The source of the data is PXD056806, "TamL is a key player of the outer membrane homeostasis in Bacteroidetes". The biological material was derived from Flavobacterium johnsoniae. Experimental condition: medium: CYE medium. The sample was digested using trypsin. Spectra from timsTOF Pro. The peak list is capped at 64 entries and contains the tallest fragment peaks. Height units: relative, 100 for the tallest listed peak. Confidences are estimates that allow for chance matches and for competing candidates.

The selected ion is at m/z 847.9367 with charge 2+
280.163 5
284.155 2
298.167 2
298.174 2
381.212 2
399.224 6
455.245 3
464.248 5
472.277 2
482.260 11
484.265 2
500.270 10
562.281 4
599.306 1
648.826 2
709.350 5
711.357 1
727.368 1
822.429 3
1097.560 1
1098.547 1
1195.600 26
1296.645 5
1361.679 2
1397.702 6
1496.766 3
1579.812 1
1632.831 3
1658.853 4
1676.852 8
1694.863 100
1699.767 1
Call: PTVTTPEFLFTNAEK
Estimated probability: 0.99
Formula: C78H119N17O25
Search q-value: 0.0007
Taxon: Flavobacterium johnsoniae
Measured neutral mass: 1693.859 Da
Specificity: one end was not made by the enzyme
Peak annotations:
y5 562.281
y6 +F 709.350
y7 +L 822.429
y9 +EF 1098.547
y10 +P 1195.600
y11 +T 1296.645
y11++ 648.826
y12 +T 1397.702
y13 +V 1496.766
b3 +PTV 298.174
b4 +T 399.224
b5 +T 500.270
y14-H2O 1579.812
b3-H2O 280.163
b4-H2O 381.212
b5-H2O 482.260
a5 472.277
parent 1694.863